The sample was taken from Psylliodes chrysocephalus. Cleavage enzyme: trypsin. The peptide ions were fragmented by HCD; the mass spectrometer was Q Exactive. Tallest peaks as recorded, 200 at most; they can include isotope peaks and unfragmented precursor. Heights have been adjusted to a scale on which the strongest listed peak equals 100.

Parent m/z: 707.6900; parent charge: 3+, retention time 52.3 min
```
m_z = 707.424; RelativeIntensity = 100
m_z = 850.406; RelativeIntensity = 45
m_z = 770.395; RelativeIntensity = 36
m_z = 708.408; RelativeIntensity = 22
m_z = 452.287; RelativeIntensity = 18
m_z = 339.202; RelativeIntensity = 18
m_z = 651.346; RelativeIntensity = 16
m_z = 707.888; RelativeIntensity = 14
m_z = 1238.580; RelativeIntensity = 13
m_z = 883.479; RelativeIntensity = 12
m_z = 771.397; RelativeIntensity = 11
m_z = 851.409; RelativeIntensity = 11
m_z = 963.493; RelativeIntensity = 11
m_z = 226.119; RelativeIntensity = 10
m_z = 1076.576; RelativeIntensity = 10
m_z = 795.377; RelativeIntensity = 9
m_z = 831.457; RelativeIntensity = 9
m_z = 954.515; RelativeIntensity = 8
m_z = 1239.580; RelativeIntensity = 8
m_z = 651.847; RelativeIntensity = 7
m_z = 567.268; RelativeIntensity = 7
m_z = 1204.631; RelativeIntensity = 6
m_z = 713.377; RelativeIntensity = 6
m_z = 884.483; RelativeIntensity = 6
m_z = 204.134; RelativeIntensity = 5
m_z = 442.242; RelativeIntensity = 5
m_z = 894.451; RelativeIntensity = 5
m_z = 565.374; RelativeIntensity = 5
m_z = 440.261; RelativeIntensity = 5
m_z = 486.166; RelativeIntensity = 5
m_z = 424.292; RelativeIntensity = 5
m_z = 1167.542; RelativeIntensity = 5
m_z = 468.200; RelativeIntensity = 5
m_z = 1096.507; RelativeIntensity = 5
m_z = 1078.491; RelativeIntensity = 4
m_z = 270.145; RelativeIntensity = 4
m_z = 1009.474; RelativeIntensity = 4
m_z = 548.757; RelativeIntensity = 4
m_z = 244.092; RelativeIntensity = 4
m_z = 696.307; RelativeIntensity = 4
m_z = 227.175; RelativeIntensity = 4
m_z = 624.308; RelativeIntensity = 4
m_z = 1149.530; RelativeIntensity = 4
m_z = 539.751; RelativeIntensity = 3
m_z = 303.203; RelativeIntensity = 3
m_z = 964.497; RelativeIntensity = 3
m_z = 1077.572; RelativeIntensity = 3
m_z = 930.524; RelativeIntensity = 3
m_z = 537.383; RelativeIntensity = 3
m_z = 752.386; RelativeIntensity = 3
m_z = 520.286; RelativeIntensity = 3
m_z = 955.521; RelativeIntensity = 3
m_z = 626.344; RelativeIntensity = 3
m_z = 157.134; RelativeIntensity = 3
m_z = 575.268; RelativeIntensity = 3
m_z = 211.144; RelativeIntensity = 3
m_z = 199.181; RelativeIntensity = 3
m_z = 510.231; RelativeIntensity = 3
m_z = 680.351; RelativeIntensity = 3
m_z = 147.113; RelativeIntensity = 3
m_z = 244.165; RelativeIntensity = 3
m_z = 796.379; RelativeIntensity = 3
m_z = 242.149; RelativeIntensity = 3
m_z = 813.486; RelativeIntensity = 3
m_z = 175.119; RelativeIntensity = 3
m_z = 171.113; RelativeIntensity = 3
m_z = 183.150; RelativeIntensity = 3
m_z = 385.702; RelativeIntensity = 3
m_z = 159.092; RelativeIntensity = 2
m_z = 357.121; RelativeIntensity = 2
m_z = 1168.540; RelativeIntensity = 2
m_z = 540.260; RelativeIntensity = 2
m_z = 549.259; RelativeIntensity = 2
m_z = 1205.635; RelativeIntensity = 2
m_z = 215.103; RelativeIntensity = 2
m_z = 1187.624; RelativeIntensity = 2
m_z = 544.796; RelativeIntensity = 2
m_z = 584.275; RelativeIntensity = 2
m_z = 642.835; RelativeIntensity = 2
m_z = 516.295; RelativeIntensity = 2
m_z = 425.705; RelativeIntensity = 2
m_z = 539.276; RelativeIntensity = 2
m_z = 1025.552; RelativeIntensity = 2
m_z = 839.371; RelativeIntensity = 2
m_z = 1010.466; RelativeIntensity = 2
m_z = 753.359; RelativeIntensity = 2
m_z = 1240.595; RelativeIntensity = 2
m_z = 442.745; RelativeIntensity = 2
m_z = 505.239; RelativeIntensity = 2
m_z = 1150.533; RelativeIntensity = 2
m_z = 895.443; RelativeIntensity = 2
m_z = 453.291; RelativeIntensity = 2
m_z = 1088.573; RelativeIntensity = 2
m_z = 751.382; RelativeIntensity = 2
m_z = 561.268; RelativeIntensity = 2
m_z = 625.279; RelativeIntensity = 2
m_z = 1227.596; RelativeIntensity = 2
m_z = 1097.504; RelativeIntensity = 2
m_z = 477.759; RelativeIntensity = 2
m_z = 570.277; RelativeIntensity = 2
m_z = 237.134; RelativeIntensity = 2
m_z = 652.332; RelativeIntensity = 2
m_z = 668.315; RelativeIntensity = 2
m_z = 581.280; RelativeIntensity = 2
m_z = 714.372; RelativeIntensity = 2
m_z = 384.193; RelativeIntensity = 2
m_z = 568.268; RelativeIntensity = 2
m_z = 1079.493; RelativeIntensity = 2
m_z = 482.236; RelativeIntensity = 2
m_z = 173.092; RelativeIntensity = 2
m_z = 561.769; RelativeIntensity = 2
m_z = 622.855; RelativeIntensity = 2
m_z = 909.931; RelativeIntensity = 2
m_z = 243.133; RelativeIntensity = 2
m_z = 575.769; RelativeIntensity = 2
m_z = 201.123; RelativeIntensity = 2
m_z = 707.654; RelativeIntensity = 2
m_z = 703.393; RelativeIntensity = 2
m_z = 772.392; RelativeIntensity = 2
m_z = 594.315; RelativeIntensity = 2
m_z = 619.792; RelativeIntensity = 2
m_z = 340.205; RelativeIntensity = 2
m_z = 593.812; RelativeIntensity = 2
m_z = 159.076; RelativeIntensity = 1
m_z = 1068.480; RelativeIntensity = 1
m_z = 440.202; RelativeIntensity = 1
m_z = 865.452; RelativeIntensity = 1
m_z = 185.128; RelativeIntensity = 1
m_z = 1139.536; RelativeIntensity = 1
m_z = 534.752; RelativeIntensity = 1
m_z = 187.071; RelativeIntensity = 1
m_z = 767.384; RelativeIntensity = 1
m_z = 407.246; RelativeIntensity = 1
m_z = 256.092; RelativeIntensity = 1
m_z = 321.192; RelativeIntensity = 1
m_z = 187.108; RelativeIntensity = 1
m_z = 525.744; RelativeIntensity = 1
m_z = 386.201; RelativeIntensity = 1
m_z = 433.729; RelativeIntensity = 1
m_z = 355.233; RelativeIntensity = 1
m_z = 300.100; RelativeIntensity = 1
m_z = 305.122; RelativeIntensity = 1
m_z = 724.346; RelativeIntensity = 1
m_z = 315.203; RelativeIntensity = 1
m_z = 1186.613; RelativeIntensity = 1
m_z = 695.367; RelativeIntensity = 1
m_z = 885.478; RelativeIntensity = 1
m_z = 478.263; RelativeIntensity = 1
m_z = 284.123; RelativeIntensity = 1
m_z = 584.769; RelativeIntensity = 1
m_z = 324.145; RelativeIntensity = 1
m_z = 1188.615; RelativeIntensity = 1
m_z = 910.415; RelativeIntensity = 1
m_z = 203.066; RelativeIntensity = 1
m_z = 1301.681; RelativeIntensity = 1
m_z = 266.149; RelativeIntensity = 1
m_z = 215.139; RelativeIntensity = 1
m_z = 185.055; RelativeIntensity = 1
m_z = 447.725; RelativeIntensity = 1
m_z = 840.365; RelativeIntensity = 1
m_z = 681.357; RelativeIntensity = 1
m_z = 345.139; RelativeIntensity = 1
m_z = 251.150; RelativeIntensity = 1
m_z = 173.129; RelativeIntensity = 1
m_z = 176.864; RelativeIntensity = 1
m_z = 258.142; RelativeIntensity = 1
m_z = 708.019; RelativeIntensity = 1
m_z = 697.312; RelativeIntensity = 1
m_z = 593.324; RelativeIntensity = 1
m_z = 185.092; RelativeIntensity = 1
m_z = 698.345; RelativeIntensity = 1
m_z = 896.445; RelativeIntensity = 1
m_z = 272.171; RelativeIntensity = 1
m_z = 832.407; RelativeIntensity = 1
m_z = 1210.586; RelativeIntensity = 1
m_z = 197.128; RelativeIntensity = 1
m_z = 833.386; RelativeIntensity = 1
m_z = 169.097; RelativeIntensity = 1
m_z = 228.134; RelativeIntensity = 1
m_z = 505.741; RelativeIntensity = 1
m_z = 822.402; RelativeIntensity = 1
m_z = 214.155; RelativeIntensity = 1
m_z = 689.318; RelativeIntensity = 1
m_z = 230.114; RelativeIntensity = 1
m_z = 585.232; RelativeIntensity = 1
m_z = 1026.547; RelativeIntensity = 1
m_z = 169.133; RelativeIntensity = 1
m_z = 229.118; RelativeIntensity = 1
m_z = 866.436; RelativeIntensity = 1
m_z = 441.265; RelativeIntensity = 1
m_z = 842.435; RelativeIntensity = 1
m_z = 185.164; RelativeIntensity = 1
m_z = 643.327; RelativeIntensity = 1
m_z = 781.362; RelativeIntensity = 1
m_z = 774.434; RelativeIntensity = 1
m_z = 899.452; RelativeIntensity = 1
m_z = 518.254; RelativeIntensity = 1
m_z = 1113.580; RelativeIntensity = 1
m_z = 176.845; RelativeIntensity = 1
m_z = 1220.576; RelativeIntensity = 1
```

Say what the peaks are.
147.113 = y1, 204.134 = y2, 303.203 = y3, 440.261 = y4, 626.344 = y5, 713.377 = y6, 770.395 = y7, 385.702 = y7^2+, 883.479 = y8, 442.242 = y8^2+, 954.515 = y9, 477.759 = y9^2+, 1025.552 = y10, 171.113 = b2, 258.142 = b3, 510.231 = b5, 696.307 = b6, 795.377 = b7, 894.451 = b8, 447.725 = b8^2+, 1009.474 = b9, 505.239 = b9^2+, 1096.507 = b10, 548.757 = b10^2+, 1167.542 = b11, 584.275 = b11^2+, 1238.580 = b12, 619.792 = b12^2+, 909.931 = b17^2+, 187.108 = y2-17, 695.367 = y6-18, 752.386 = y7-18, 433.729 = y8-17^2+, 1210.586 = y12-17, 1078.491 = b10-18, 539.751 = b10-18^2+, 1149.530 = b11-18, 575.268 = b11-18^2+, 1220.576 = b12-18, 482.236 = a5, 668.315 = a6, 767.384 = a7, 230.114 = SAA internal, 242.149 = AIG internal, 345.139 = DSAA internal, 468.200 = GSWH internal, 159.092 = immonium W, 386.201 = y7^2+ 13C, 441.265 = y4 13C, 442.745 = y8^2+ 13C, 478.263 = y9^2+ 13C, 505.741 = b9^2+ 13C, 549.259 = b10^2+ 13C, 575.769 = b11-18^2+ 13C, 697.312 = b6 13C, 771.397 = y7 13C, 796.379 = b7 13C, 884.483 = y8 13C, 955.521 = y9 13C, 1026.547 = y10 13C, 1079.493 = b10-18 13C, 1097.504 = b10 13C, 1150.533 = b11-18 13C, 1168.540 = b11 13C, 1239.580 = b12 13C

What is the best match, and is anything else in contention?
GISDHWVVDSAAIGSWHVGK
Conf.: near certain

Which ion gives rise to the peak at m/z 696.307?
m/z 696.307 is due to b6, that is, the first 6 residues (GISDHW), charge 1+.